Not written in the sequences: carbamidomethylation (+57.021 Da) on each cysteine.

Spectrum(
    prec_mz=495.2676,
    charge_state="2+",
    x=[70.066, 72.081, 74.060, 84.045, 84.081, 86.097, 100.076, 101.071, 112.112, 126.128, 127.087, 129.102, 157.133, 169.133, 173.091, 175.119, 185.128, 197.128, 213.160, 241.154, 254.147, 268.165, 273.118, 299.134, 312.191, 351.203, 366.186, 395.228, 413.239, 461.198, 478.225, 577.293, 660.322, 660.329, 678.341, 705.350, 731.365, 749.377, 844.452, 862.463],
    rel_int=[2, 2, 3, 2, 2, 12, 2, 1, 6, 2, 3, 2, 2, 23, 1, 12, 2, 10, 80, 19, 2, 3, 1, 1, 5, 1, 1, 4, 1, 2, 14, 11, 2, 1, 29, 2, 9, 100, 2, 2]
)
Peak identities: Imm-V 72.081 | Imm-T 74.060 | Imm-L/I 86.097 | a1 100.076 | internal-IA-CO 157.133 | internal-AT 173.091 | y1 175.119 | internal-IA 185.128 | a2 213.160 | b2 241.154 | y2-NH3 273.118 | b3 312.191 | y7-H2O^2+ 366.186 | b4-H2O 395.228 | b4 413.239 | y4-NH3 461.198 | y4 478.225 | y5 577.293 | y6-H2O 660.329 | y6 678.341 | y7-H2O 731.365 | y7 749.377 | y8-H2O 844.452 | y8 862.463
Proposed sequence: [Delta:H(2)C(2)]-TIATVSTDR, probability 85%
Modified residues: an acetaldehyde adduct on the N-terminus | Calculated monoisotopic mass: 988.5189 Da | Protein's organism: Nitrososphaera viennensis | Precursor neutral mass: 988.521 Da | Stretches of unproven order: S6-D8

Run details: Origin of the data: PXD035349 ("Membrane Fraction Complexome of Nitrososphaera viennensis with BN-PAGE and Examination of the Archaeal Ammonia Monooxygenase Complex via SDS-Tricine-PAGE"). Source species: Nitrososphaera viennensis EN76. Recorded for this sample: strain: EN76; material: membrane fraction; medium: freshwater medium with ammonium chloride and pyruvate; setting: continuous bioreactor culture; extract: n-dodecyl-beta-D-maltoside solubilised membrane proteins, gel bands. The proteins had been digested by trypsin. The measurements were made on Q Exactive HF. The software merged each recognised isotope cluster into one peak at charge 1.